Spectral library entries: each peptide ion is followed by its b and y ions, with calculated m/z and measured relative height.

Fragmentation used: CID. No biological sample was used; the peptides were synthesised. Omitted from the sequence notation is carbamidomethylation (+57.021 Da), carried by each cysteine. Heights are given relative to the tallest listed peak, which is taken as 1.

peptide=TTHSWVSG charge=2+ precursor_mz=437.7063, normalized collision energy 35
m/z = 163.071 int = 0.49 assignment = y(2)
m/z = 262.140 int = 0.04 assignment = y(3)
m/z = 340.162 int = 0.01 assignment = b(3)
m/z = 356.674 int = 0.09 assignment = b(6)++
m/z = 400.190 int = 0.45 assignment = b(7)++
m/z = 427.194 int = 0.02 assignment = b(4)
m/z = 613.273 int = 0.07 assignment = b(5)
m/z = 712.341 int = 1.00 assignment = b(6)
m/z = 799.373 int = 0.02 assignment = b(7)

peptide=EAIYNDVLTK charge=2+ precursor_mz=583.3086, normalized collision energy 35
m/z = 201.087 int = 0.06 assignment = b(2)
m/z = 248.160 int = 0.16 assignment = y(2)
m/z = 314.171 int = 0.07 assignment = b(3)
m/z = 361.245 int = 0.19 assignment = y(3)
m/z = 426.727 int = 0.20 assignment = y(7)++
m/z = 460.313 int = 0.13 assignment = y(4)
m/z = 477.234 int = 0.03 assignment = b(4)
m/z = 483.269 int = 0.41 assignment = y(8)++
m/z = 518.787 int = 0.01 assignment = y(9)++
m/z = 575.340 int = 0.40 assignment = y(5)
m/z = 689.383 int = 0.75 assignment = y(6)
m/z = 706.304 int = 0.02 assignment = b(6)
m/z = 805.373 int = 0.02 assignment = b(7)
m/z = 852.446 int = 1.00 assignment = y(7)
m/z = 918.457 int = 0.02 assignment = b(8)
m/z = 965.530 int = 0.16 assignment = y(8)
m/z = 1019.504 int = 0.02 assignment = b(9)

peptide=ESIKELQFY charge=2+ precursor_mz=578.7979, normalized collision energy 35
m/z = 182.081 int = 0.21 assignment = y(1)
m/z = 329.150 int = 0.67 assignment = y(2)
m/z = 330.166 int = 0.10 assignment = b(3)
m/z = 414.219 int = 0.06 assignment = y(6)++
m/z = 457.208 int = 0.16 assignment = y(3)
m/z = 458.261 int = 0.08 assignment = b(4)
m/z = 470.761 int = 0.04 assignment = y(7)++
m/z = 488.261 int = 0.85 assignment = b(8)++
m/z = 514.277 int = 0.02 assignment = y(8)++
m/z = 570.292 int = 0.27 assignment = y(4)
m/z = 587.304 int = 0.05 assignment = b(5)
m/z = 699.335 int = 0.04 assignment = y(5)
m/z = 700.388 int = 0.28 assignment = b(6)
m/z = 827.430 int = 0.11 assignment = y(6)
m/z = 828.446 int = 1.00 assignment = b(7)
m/z = 940.514 int = 0.01 assignment = y(7)
m/z = 975.515 int = 0.54 assignment = b(8)

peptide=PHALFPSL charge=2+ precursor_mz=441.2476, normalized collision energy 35
m/z = 132.102 int = 0.04 assignment = y(1)
m/z = 219.134 int = 0.04 assignment = y(2)
m/z = 235.119 int = 0.03 assignment = b(2)
m/z = 306.156 int = 0.03 assignment = b(3)
m/z = 316.187 int = 1.00 assignment = y(3)
m/z = 332.184 int = 0.09 assignment = b(6)++
m/z = 375.700 int = 0.27 assignment = b(7)++
m/z = 419.240 int = 0.22 assignment = b(4)
m/z = 463.255 int = 0.15 assignment = y(4)
m/z = 566.309 int = 1.00 assignment = b(5)
m/z = 576.339 int = 0.02 assignment = y(5)
m/z = 663.361 int = 0.05 assignment = b(6)
m/z = 750.393 int = 0.18 assignment = b(7)

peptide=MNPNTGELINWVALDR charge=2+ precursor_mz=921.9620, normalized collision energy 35
m/z = 290.146 int = 0.02 assignment = y(2)
m/z = 403.230 int = 0.02 assignment = y(3)
m/z = 474.267 int = 0.11 assignment = y(4)
m/z = 573.336 int = 0.05 assignment = y(5)
m/z = 744.298 int = 0.02 assignment = b(7)
m/z = 759.415 int = 0.05 assignment = y(6)
m/z = 799.420 int = 1.00 assignment = y(14)++
m/z = 856.442 int = 0.03 assignment = y(15)++
m/z = 857.382 int = 0.05 assignment = b(8)
m/z = 873.458 int = 0.17 assignment = y(7)
m/z = 970.466 int = 0.05 assignment = b(9)
m/z = 986.542 int = 0.10 assignment = y(8)
m/z = 1084.509 int = 0.02 assignment = b(10)
m/z = 1099.626 int = 0.08 assignment = y(9)
m/z = 1228.668 int = 0.03 assignment = y(10)
m/z = 1270.589 int = 0.03 assignment = b(11)
m/z = 1285.690 int = 0.10 assignment = y(11)
m/z = 1369.657 int = 0.06 assignment = b(12)
m/z = 1386.738 int = 0.04 assignment = y(12)
m/z = 1440.694 int = 0.02 assignment = b(13)
m/z = 1553.778 int = 0.03 assignment = b(14)
m/z = 1597.833 int = 0.02 assignment = y(14)

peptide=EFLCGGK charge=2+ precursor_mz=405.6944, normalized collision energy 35
m/z = 147.113 int = 0.02 assignment = y(1)
m/z = 204.134 int = 0.05 assignment = y(2)
m/z = 261.156 int = 1.00 assignment = y(3)
m/z = 267.639 int = 0.11 assignment = y(5)++
m/z = 277.118 int = 0.02 assignment = b(2)
m/z = 390.202 int = 0.02 assignment = b(3)
m/z = 421.186 int = 0.75 assignment = y(4)
m/z = 534.270 int = 0.19 assignment = y(5)

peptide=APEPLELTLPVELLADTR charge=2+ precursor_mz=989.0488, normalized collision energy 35
m/z = 391.194 int = 0.02 assignment = y(3)
m/z = 395.193 int = 0.01 assignment = b(4)
m/z = 462.231 int = 0.01 assignment = y(4)
m/z = 508.277 int = 0.03 assignment = b(5)
m/z = 563.827 int = 0.02 assignment = y(10)++
m/z = 575.315 int = 0.05 assignment = y(5)
m/z = 637.319 int = 0.07 assignment = b(6)
m/z = 688.399 int = 0.03 assignment = y(6)
m/z = 750.403 int = 0.13 assignment = b(7)
m/z = 791.956 int = 0.01 assignment = y(14)++
m/z = 817.441 int = 0.07 assignment = y(7)
m/z = 840.483 int = 0.26 assignment = y(15)++
m/z = 851.451 int = 0.11 assignment = b(8)
m/z = 905.004 int = 0.02 assignment = y(16)++
m/z = 916.510 int = 0.03 assignment = y(8)
m/z = 953.530 int = 0.04 assignment = y(17)++
m/z = 964.535 int = 0.20 assignment = b(9)
m/z = 1013.563 int = 1.00 assignment = y(9)
m/z = 1061.588 int = 0.04 assignment = b(10)
m/z = 1126.647 int = 0.30 assignment = y(10)
m/z = 1227.694 int = 0.34 assignment = y(11)
m/z = 1289.699 int = 0.05 assignment = b(12)
m/z = 1340.778 int = 0.23 assignment = y(12)
m/z = 1469.821 int = 0.17 assignment = y(13)
m/z = 1582.905 int = 0.02 assignment = y(14)
m/z = 1679.958 int = 0.08 assignment = y(15)
m/z = 1701.931 int = 0.07 assignment = b(16)
m/z = 1802.979 int = 0.02 assignment = b(17)

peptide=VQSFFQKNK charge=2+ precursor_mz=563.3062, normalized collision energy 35
m/z = 228.134 int = 0.18 assignment = b(2)
m/z = 261.156 int = 0.07 assignment = y(2)
m/z = 315.166 int = 0.06 assignment = b(3)
m/z = 389.251 int = 0.05 assignment = y(3)
m/z = 449.743 int = 0.17 assignment = y(7)++
m/z = 462.235 int = 0.01 assignment = b(4)
m/z = 490.253 int = 0.01 assignment = b(8)++
m/z = 513.772 int = 0.21 assignment = y(8)++
m/z = 517.309 int = 0.07 assignment = y(4)
m/z = 609.303 int = 0.02 assignment = b(5)
m/z = 664.378 int = 0.16 assignment = y(5)
m/z = 737.362 int = 0.03 assignment = b(6)
m/z = 811.446 int = 0.17 assignment = y(6)
m/z = 865.457 int = 0.04 assignment = b(7)
m/z = 898.478 int = 1.00 assignment = y(7)
m/z = 979.500 int = 0.07 assignment = b(8)
m/z = 1026.537 int = 0.01 assignment = y(8)

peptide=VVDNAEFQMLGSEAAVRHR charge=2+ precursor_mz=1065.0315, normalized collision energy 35
m/z = 312.178 int = 0.01 assignment = y(2)
m/z = 677.854 int = 0.01 assignment = y(12)++
m/z = 709.422 int = 0.06 assignment = y(6)
m/z = 751.388 int = 0.11 assignment = y(13)++
m/z = 815.910 int = 0.02 assignment = y(14)++
m/z = 851.428 int = 0.03 assignment = y(15)++
m/z = 908.450 int = 1.00 assignment = y(16)++
m/z = 965.963 int = 0.12 assignment = y(17)++
m/z = 982.518 int = 0.03 assignment = y(9)
m/z = 1015.497 int = 0.01 assignment = y(18)++
m/z = 1034.461 int = 0.02 assignment = b(9)
m/z = 1095.602 int = 0.01 assignment = y(10)
m/z = 1226.642 int = 0.01 assignment = y(11)
m/z = 1817.885 int = 0.03 assignment = b(17)
m/z = 1954.944 int = 0.10 assignment = b(18)

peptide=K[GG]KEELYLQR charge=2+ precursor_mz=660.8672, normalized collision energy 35
m/z = 303.178 int = 0.06 assignment = y(2)
m/z = 371.240 int = 0.29 assignment = b(2)
m/z = 371.708 int = 0.04 assignment = b(5)++
m/z = 416.262 int = 0.19 assignment = y(3)
m/z = 500.283 int = 0.10 assignment = b(3)
m/z = 509.782 int = 0.01 assignment = b(7)++
m/z = 539.798 int = 0.10 assignment = y(8)++
m/z = 573.811 int = 0.01 assignment = b(8)++
m/z = 579.325 int = 0.32 assignment = y(4)
m/z = 629.325 int = 0.13 assignment = b(4)
m/z = 692.409 int = 0.30 assignment = y(5)
m/z = 742.409 int = 0.13 assignment = b(5)
m/z = 821.452 int = 0.40 assignment = y(6)
m/z = 905.473 int = 0.12 assignment = b(6)
m/z = 950.494 int = 1.00 assignment = y(7)
m/z = 1018.557 int = 0.09 assignment = b(7)
m/z = 1078.589 int = 0.10 assignment = y(8)
m/z = 1146.615 int = 0.08 assignment = b(8)

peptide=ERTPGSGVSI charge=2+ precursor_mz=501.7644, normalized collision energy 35
m/z = 219.134 int = 0.48 assignment = y(2)
m/z = 318.202 int = 0.02 assignment = y(3)
m/z = 375.224 int = 0.01 assignment = y(4)
m/z = 387.199 int = 0.36 assignment = b(3)
m/z = 392.701 int = 0.15 assignment = b(8)++
m/z = 436.217 int = 0.92 assignment = b(9)++
m/z = 462.256 int = 0.02 assignment = y(5)
m/z = 484.251 int = 0.36 assignment = b(4)
m/z = 541.273 int = 0.02 assignment = b(5)
m/z = 616.330 int = 0.31 assignment = y(7)
m/z = 628.305 int = 0.05 assignment = b(6)
m/z = 685.326 int = 0.04 assignment = b(7)
m/z = 784.395 int = 1.00 assignment = b(8)
m/z = 871.427 int = 0.15 assignment = b(9)

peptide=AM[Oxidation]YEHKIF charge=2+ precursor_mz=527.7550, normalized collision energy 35
m/z = 166.086 int = 0.03 assignment = y(1)
m/z = 219.080 int = 0.08 assignment = b(2)
m/z = 279.170 int = 0.07 assignment = y(2)
m/z = 382.143 int = 0.04 assignment = b(3)
m/z = 388.673 int = 0.11 assignment = b(6)++
m/z = 407.265 int = 0.07 assignment = y(3)
m/z = 418.719 int = 0.05 assignment = y(6)++
m/z = 445.215 int = 1.00 assignment = b(7)++
m/z = 492.236 int = 0.07 assignment = y(7)++
m/z = 511.186 int = 0.05 assignment = b(4)
m/z = 544.324 int = 0.09 assignment = y(4)
m/z = 648.245 int = 0.07 assignment = b(5)
m/z = 673.367 int = 0.04 assignment = y(5)
m/z = 776.340 int = 0.21 assignment = b(6)
m/z = 836.430 int = 0.18 assignment = y(6)
m/z = 889.424 int = 0.07 assignment = b(7)